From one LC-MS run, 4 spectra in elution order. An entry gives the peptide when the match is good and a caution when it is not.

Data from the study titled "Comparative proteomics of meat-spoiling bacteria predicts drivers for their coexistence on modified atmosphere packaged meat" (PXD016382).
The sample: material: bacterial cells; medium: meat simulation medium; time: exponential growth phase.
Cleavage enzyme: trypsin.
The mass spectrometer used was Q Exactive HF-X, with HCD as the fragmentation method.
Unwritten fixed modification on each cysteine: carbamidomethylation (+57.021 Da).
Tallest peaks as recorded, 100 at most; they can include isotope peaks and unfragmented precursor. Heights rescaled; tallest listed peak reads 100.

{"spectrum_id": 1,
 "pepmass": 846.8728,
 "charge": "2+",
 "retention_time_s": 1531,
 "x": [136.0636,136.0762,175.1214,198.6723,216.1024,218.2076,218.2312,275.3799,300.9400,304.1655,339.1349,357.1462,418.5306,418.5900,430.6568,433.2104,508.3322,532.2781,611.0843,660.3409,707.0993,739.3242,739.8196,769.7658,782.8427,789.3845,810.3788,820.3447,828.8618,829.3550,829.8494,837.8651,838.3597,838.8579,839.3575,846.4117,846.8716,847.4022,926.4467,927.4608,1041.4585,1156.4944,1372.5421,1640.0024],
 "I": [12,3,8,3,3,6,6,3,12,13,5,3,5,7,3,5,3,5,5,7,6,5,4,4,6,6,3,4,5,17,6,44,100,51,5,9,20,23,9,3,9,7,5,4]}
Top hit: QSGTYN[Deamidated]DHEQVEER
ID confidence: confident, 99%
Next best: none
Ions assigned: 175.12 -> y1, 304.17 -> y2, 433.21 -> y3, 532.28 -> y4, 660.34 -> y5, 789.38 -> y6, 926.45 -> y7, 1156.49 -> y9, 739.32 -> y12++, 782.84 -> y13++, 216.10 -> b2, 357.15 -> b4-NH3, 1372.54 -> b12-NH3, 837.87 -> p-H2O++, 838.36 -> p-NH3++, 846.87 -> p++, 136.08 -> imm Y, 739.82 -> y12++ isotope, 838.86 -> p-NH3++ isotope, 839.36 -> p-NH3++ 2nd isotope

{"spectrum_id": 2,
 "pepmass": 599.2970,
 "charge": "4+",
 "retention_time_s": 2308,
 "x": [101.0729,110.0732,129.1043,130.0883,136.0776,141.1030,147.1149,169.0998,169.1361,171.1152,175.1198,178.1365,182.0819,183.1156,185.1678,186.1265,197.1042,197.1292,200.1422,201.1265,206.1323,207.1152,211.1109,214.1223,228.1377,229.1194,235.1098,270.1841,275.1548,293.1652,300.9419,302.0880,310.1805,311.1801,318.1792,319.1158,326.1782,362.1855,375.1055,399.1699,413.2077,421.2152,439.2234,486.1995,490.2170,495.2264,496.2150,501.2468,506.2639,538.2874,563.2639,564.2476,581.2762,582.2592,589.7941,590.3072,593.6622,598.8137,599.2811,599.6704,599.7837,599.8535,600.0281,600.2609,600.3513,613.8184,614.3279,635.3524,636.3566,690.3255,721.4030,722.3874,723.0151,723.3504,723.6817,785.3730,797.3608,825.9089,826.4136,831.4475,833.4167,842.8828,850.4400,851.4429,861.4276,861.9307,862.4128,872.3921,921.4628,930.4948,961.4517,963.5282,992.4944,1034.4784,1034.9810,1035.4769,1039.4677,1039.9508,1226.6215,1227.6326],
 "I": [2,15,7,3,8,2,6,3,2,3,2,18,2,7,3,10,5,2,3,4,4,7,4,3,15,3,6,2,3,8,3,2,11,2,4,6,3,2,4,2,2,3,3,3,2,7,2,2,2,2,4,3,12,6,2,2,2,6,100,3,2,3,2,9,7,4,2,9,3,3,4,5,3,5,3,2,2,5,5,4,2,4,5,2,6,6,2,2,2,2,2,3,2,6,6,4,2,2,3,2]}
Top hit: no confident match

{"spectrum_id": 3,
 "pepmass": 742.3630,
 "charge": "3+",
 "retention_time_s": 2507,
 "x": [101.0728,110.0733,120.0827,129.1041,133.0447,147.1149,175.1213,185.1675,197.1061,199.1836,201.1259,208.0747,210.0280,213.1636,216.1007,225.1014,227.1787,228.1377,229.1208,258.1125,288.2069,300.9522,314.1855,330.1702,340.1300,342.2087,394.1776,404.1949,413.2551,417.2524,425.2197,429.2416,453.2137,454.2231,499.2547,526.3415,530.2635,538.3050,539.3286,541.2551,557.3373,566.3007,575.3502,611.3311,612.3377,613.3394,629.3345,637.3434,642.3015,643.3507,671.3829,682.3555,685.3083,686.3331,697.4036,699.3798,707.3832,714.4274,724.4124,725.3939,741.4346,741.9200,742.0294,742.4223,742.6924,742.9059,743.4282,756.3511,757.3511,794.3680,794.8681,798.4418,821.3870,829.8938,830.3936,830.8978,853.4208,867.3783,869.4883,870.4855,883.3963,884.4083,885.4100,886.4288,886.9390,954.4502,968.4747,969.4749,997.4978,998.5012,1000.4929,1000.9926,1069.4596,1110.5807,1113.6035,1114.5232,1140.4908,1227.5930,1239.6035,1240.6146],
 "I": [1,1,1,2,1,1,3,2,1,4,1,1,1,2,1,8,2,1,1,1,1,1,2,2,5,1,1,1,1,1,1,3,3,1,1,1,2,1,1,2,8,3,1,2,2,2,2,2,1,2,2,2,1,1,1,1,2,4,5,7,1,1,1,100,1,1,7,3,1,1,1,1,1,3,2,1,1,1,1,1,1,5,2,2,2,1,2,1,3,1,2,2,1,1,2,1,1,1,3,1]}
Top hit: SHDLIATDTCLIQNTHNDR with an M+1 precursor
ID confidence: confident, 99%
Next best: none
Ions assigned: 175.12 -> y1, 404.19 -> y3, 541.26 -> y4, 642.30 -> y5, 756.35 -> y6, 884.41 -> y7, 997.50 -> y8, 499.25 -> y8++, 1110.58 -> y9, 686.33 -> y11++, 794.37 -> y13++, 829.89 -> y14++, 886.43 -> y15++, 1000.49 -> y17++, 225.10 -> b2, 340.13 -> b3, 453.21 -> b4, 566.30 -> b5, 637.34 -> b6, 853.42 -> b8, 1227.59 -> b11, 867.38 -> y7-NH3, 821.39 -> y14-NH3++, 197.11 -> a2, 425.22 -> a4, 538.31 -> a5, 742.03 -> p+++, 342.21 -> internal-DLI, 101.07 -> imm Q, 110.07 -> imm H, 133.04 -> imm C(cam), 757.35 -> y6 isotope, 794.87 -> y13++ isotope, 830.39 -> y14++ isotope, 830.90 -> y14++ 2nd isotope, 885.41 -> y7 isotope, 998.50 -> y8 isotope, 1000.99 -> y17++ isotope

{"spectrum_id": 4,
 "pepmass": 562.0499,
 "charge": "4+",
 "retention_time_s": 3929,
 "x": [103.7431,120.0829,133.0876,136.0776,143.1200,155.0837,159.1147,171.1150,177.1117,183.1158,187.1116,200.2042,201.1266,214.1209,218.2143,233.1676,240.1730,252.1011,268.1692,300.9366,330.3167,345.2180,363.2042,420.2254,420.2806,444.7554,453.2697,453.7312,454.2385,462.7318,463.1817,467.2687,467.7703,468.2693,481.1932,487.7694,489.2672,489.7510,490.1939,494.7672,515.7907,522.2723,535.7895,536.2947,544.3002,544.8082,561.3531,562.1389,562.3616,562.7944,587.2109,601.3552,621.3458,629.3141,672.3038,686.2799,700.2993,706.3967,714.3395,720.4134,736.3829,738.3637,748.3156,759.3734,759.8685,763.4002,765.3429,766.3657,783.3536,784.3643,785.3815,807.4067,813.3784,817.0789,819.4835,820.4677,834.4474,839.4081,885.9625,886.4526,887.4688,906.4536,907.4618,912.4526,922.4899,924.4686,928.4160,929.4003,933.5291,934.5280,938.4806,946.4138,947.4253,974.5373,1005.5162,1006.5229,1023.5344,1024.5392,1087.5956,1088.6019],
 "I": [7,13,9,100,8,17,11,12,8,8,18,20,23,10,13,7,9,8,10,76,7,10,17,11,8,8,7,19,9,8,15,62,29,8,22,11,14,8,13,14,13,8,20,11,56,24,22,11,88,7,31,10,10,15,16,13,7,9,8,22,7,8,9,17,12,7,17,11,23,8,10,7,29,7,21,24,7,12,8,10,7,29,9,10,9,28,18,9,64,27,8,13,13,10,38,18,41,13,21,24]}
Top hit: LGVDHVVVNPGLVYGLDNILD + an aluminium ion in place of three protons (+23.958 Da) (site open)
ID confidence: probable, 90%
Next best: none
Ions assigned: 783.35 -> y7, 946.41 -> y8, 171.12 -> b2, 522.27 -> b5, 621.35 -> b6, 720.41 -> b7, 819.48 -> b8, 933.53 -> b9, 467.27 -> b9++, 515.79 -> b10++, 1087.60 -> b11, 544.30 -> b11++, 886.45 -> b17++, 765.34 -> y7-H2O, 928.42 -> y8-H2O, 929.40 -> y8-NH3, 922.49 -> y17-NH3++, 535.79 -> b11-NH3++, 143.12 -> a2, 268.17 -> internal-PGL, 136.08 -> imm Y, 467.77 -> b9++ isotope, 468.27 -> b9++ 2nd isotope, 536.29 -> b11-NH3++ isotope, 934.53 -> b9 isotope, 947.43 -> y8 isotope, 1088.60 -> b11 isotope